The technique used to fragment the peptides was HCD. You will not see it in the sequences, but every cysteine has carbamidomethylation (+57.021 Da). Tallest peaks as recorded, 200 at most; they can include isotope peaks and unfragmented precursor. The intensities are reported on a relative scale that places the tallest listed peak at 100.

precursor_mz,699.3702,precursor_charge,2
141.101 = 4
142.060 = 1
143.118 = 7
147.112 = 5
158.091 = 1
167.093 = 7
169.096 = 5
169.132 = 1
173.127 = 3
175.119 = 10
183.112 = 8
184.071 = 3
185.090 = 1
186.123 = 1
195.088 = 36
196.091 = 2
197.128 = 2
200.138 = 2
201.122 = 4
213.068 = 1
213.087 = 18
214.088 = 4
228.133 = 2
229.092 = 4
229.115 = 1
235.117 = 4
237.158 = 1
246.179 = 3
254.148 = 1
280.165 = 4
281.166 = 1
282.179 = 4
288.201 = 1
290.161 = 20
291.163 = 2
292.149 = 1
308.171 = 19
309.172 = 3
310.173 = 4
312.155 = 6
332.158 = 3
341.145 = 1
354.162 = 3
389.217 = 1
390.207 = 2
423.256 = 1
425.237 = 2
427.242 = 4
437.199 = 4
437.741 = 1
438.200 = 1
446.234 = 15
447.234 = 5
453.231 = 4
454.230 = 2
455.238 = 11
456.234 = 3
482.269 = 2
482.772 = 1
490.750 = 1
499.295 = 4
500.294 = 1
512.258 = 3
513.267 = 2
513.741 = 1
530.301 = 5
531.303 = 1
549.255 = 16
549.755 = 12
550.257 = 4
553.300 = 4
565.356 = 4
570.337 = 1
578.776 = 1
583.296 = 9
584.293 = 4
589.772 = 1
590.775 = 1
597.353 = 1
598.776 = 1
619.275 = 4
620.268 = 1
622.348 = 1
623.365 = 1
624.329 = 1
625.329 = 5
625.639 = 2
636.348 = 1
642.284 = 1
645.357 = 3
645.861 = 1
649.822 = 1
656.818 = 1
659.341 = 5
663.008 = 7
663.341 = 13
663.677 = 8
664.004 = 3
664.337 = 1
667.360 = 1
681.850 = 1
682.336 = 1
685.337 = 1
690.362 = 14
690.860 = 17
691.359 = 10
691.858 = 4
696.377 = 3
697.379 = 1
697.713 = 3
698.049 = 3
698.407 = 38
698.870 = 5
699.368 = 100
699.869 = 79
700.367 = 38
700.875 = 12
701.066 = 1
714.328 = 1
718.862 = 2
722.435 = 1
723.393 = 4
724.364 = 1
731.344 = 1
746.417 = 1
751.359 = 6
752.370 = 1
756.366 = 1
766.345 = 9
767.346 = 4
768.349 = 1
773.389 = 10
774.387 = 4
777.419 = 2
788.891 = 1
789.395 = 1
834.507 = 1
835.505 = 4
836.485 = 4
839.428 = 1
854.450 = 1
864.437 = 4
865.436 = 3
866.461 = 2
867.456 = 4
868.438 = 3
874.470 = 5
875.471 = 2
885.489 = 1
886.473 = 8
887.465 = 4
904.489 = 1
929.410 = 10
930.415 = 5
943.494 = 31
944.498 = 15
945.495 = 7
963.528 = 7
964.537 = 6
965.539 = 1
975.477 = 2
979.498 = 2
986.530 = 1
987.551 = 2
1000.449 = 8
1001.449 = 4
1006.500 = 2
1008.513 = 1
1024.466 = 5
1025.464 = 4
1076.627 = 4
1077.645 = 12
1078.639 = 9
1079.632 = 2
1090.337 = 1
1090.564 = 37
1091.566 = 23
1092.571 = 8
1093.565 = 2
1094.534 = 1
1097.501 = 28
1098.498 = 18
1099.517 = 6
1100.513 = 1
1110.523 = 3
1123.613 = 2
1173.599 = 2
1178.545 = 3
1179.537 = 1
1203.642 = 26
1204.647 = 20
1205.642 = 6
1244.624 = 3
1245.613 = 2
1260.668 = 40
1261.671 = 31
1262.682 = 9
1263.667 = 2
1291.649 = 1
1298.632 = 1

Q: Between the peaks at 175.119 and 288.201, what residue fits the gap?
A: A residue mass of 113.084, that of leucine or isoleucine (L/I), matches the observed gap of 113.082.

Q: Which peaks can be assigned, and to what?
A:
- y1-NH3+, 158.091
- a2+, 167.093
- y1+, 175.119
- b2+, 195.088
- b2+ 13C, 196.091
- internal-LN-CO, 200.138
- internal-LN, 228.133
- y2+, 288.201
- b3-H2O+, 290.161
- b3-H2O+ 13C, 291.163
- b3+, 308.171
- b3+ 13C, 309.172
- a4+, 427.242
- b4+, 455.238
- b5+, 512.258
- b5+ 13C, 513.267
- y4+, 530.301
- y4+ 13C, 531.303
- y5+, 659.341
- precursor-H2O++, 690.362
- precursor-NH3++, 690.860
- precursor-NH3++ 13C, 691.359
- precursor-NH3++ 13C2, 691.858
- precursor++, 699.368
- precursor++ 13C, 699.869
- precursor++ 13C2, 700.367
- precursor++ 13C3, 700.875
- y6-NH3+, 756.366
- y6+, 773.389
- y6+ 13C, 774.387
- b8+, 868.438
- y7+, 886.473
- y8+, 943.494
- y8+ 13C, 944.498
- y8+ 13C2, 945.495
- y9+, 1090.564
- y9+ 13C, 1091.566
- y9+ 13C2, 1092.571
- b10+, 1110.523
- y10+, 1203.642
- y10+ 13C, 1204.647
- y10+ 13C2, 1205.642
- y11+, 1260.668
- y11+ 13C, 1261.671
- y11+ 13C2, 1262.682

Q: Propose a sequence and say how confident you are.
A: {"HGLFGLNENQLR": 0.99}
Probable second peptide in the scan: VTVPAYFNDSQR, 2+, precursor 698.85. Ions: b2+ 201.122, y3+ 390.207, y5+ 619.275, y6+ 766.345, y7+ 929.410, y8+ 1000.449, y9+ 1097.501